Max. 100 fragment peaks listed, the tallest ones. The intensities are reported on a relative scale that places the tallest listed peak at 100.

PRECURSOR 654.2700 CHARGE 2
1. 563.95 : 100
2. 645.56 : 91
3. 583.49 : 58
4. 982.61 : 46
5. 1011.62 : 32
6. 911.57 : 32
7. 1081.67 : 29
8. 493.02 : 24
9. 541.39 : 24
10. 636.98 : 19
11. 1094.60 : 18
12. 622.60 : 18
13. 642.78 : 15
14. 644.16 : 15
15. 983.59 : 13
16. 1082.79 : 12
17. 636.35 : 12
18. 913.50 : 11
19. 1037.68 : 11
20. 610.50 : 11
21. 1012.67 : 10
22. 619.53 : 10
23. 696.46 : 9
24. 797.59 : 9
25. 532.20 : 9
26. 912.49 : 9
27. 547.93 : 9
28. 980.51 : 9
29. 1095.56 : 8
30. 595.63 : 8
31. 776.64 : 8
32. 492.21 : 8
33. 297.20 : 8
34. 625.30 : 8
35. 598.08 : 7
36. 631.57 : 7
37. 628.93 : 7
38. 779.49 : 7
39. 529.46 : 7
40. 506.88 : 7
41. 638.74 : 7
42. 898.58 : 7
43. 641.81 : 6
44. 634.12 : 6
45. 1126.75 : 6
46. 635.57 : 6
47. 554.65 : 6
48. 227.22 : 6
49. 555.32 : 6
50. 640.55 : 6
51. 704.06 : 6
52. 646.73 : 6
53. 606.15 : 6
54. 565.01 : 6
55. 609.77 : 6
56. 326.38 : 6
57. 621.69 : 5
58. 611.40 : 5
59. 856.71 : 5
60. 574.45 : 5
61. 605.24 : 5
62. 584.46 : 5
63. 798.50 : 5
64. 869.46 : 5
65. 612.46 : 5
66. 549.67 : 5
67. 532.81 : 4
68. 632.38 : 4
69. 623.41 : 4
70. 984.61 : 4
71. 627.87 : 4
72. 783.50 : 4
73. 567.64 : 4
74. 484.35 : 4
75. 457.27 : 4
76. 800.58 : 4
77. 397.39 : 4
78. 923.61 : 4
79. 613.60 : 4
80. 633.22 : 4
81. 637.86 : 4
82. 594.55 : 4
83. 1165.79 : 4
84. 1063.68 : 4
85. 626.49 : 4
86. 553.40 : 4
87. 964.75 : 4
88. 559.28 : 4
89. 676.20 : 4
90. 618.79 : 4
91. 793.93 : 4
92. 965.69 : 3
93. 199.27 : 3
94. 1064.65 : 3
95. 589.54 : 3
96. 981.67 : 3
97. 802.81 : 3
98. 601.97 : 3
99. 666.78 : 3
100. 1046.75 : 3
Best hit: AAAGGGM[+15.9949]GGHDLDY
Reliability: confident, 99%
PTMs: oxidation on M7
Chemical formula: C53H78N16O21S
Monoisotopic mass: 1306.5248 Da
Intensity explained: 39%
Backbone bonds with an ion: 11 of 13
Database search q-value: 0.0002
Measured neutral mass: 1306.525 Da
Residues whose order the peaks leave open: G9-H10
Fragment matches: 297.20 [y2], 776.64 [y7], 923.61 [y8], 980.51 [y9], 1037.68 [y10], 1094.60 [y11], 547.93 [y11²⁺], 583.49 [y12²⁺], 532.20 [b7], 589.54 [b8], 783.50 [b10], 898.58 [b11], 1011.62 [b12], 1126.75 [b13], 563.95 [b13²⁺], 645.56 [precursor-H2O²⁺], 981.67 [y9 13C], 1012.67 [b12 13C], 1095.56 [y11 13C]

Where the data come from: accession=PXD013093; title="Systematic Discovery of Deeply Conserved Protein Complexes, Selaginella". Species of origin: Selaginella moellendorffii. Sample details: run type: fraction series; material: green tissue; extract: native protein extract, size exclusion chromatography; fraction: SEC fraction 05. Enzyme: trypsin. Mass spectrometer used: Orbitrap Fusion Lumos. Fragment tolerance: 0.5 m/z.